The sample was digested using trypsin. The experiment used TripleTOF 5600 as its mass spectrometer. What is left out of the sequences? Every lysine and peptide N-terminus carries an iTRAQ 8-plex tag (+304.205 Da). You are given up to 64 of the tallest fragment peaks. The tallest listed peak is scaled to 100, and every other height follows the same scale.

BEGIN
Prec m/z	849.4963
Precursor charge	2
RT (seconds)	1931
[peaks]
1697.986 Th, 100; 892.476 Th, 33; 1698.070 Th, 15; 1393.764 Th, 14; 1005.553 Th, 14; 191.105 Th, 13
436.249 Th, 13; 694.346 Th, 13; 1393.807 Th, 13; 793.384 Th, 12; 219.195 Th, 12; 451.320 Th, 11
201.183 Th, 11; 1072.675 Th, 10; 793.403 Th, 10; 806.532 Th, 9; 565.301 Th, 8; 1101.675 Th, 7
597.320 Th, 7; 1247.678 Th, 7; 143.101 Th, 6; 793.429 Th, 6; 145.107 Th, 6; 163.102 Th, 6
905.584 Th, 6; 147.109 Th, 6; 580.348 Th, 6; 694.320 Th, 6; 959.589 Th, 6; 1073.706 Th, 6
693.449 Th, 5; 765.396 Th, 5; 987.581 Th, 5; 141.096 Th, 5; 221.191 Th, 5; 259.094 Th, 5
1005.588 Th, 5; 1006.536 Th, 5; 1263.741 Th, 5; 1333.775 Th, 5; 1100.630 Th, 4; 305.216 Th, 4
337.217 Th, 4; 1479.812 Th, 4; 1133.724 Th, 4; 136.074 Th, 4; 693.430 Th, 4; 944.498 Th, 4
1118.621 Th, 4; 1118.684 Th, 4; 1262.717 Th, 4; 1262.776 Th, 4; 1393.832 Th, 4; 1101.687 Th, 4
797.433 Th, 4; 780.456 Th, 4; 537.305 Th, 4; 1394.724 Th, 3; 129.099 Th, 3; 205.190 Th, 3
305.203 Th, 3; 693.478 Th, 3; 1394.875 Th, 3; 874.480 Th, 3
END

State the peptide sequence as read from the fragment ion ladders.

Precursor m/z 849.4963 at 2+ works out to 1696.978 Da neutral mass.

We read the y series from the C-terminus, starting from water plus a proton (19.018):
y1 451.320: +432.302 = K(+304.21)
y3 693.449: +242.129 = a gap (could be E + L/I, in either order)
y4 806.532: +113.083 = L/I
y5 905.584: +99.052 = V
Beyond the last y ion, up to the whole peptide (MH+): 792.40 = a stretch that the mass alone does not identify

b ions, from the N-terminus, starting at a proton (1.007):
b1 436.249: +435.242 = M with the terminal +304.21
b2 565.301: +129.052 = E
b3 694.346: +129.045 = E
b4 793.403: +99.057 = V
b5 892.476: +99.073 = V
b6 1005.553: +113.077 = L/I
b7 1118.621: +113.068 = L/I
b8 1247.678: +129.057 = E
From the final b ion to the full peptide (MH+, water subtracted): 432.30 = K(+304.21)

The peptide matched here is MEEVVILEK; its mass is calculated as 1696.989 Da. The masses do not tell L from I, so that choice is not read from the ladders.

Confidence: very strong
Peaks accounted for: 436.249: b1+ | 451.320: y1+ | 537.305: a2+ | 565.301: b2+ | 693.449: y3+ | 694.346: b3+ | 793.403: b4+ | 806.532: y4+ | 874.480: b5-H2O+ | 892.476: b5+ | 905.584: y5+ | 1005.553: b6+ | 1100.630: b7-H2O+ | 1118.621: b7+ | 1133.724: y7+ | 1247.678: b8+